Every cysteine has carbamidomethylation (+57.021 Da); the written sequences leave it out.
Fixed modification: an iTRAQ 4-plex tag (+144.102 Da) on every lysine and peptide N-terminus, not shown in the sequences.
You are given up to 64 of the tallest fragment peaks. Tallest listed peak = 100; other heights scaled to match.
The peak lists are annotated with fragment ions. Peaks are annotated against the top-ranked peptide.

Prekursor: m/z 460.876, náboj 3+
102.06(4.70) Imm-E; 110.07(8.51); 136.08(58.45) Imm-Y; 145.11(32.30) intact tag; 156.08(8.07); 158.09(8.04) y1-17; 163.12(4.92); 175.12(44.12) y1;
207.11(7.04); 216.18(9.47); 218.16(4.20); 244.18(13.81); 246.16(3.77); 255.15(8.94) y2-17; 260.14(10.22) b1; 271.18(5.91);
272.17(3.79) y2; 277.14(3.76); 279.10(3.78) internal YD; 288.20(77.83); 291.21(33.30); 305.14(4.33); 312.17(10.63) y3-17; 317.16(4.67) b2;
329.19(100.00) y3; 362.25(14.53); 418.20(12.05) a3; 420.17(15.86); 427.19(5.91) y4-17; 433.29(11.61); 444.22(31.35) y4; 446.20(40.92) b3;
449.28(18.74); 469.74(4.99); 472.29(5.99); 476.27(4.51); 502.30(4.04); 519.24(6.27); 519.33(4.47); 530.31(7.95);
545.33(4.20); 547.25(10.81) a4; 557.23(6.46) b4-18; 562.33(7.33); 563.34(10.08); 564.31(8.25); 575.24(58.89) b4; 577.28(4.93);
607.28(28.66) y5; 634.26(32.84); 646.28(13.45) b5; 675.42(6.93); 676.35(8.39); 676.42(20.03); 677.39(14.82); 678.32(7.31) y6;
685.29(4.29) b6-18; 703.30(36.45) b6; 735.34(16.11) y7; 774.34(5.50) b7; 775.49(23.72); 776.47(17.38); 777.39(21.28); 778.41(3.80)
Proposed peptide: DGEEAGAYDGPR (99%)
Modifications: only the fixed ones | Molecular formula: C54[13C]3H85N16[15N]O23 | Intensity explained: 55% | Cleavages seen: 11 of 11 | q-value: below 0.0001 | Protein match: Protein disulfide-isomerase A3 (Pdia3, P27773) | Precursor neutral mass: 1379.606 Da | Order not fixed by the main ion series: none

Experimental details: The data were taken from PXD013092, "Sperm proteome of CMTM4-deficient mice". The sample derives from Mus musculus. Experimental condition: material: sperm; itraq mix: Cmtm4 knockout and wild type. Protease used: trypsin. MS instrument: Q Exactive.